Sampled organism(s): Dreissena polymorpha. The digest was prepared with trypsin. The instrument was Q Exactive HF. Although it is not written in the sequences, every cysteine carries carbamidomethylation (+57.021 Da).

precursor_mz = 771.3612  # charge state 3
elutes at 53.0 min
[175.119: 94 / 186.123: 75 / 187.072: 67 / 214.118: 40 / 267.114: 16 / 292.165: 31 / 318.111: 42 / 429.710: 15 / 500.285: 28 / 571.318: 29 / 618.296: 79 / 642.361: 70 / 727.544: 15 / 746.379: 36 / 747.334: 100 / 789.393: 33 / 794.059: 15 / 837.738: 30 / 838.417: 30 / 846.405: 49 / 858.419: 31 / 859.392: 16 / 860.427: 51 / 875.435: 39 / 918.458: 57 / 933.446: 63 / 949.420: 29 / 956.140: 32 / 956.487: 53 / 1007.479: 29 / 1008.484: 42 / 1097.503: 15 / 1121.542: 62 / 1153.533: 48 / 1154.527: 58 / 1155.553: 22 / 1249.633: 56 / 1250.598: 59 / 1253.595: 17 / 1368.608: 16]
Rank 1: RTLEAAM(ox)CLENFNSQNIER - firm, 99%
Formula: C94H154N30O34S2
Precursor mass error: -2.9 ppm
Matched intensity: 35%
Bonds covered: 12 of 18
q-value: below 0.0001
Source protein: Actin-related protein 2/3 complex subunit 4 (DPMN_120424, A0A9D4GJS2)
Residues: 14-32
Protein's organism: Dreissena polymorpha
Neutral mass: 2311.062 Da
Stretches of unproven order: R1-L3, S14-E18
Explained peaks:
[175.119: 94 y1 / 186.123: 75 b3^2 / 187.072: 67 unassigned / 214.118: 40 unassigned / 267.114: 16 unassigned / 292.165: 31 unassigned / 318.111: 42 unassigned / 429.710: 15 unassigned / 500.285: 28 b4 / 571.318: 29 b5 / 618.296: 79 unassigned / 642.361: 70 b6 / 727.544: 15 unassigned / 746.379: 36 y6 / 747.334: 100 unassigned / 789.393: 33 b7 / 794.059: 15 unassigned / 837.738: 30 unassigned / 838.417: 30 unassigned / 846.405: 49 unassigned / 858.419: 31 unassigned / 859.392: 16 unassigned / 860.427: 51 y7 / 875.435: 39 unassigned / 918.458: 57 unassigned / 933.446: 63 unassigned / 949.420: 29 b8 / 956.140: 32 unassigned / 956.487: 53 unassigned / 1007.479: 29 y8 / 1008.484: 42 unassigned / 1097.503: 15 unassigned / 1121.542: 62 y9 / 1153.533: 48 unassigned / 1154.527: 58 unassigned / 1155.553: 22 unassigned / 1249.633: 56 unassigned / 1250.598: 59 y10 / 1253.595: 17 unassigned / 1368.608: 16 unassigned]